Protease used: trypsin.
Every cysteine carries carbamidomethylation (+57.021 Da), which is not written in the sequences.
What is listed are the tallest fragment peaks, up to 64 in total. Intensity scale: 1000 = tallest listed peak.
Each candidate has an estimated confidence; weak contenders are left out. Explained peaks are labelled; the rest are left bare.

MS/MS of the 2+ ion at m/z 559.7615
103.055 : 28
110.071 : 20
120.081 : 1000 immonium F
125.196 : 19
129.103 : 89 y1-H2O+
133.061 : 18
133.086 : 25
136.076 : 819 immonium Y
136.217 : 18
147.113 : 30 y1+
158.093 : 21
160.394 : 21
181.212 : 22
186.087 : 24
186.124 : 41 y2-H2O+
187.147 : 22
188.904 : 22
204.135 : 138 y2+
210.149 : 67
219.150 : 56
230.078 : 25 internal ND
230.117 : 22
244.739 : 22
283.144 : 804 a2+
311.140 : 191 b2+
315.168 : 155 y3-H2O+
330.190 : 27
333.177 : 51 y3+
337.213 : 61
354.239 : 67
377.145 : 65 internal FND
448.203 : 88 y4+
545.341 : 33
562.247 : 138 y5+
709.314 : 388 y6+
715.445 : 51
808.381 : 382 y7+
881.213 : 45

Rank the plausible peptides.
FYVFNDEGK (99%)

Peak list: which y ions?
y1, y2, y3, y4, y5, y6 and y7.

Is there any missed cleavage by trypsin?
There are none.

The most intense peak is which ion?
m/z 120.081 = immonium F; the immonium ion of phenylalanine.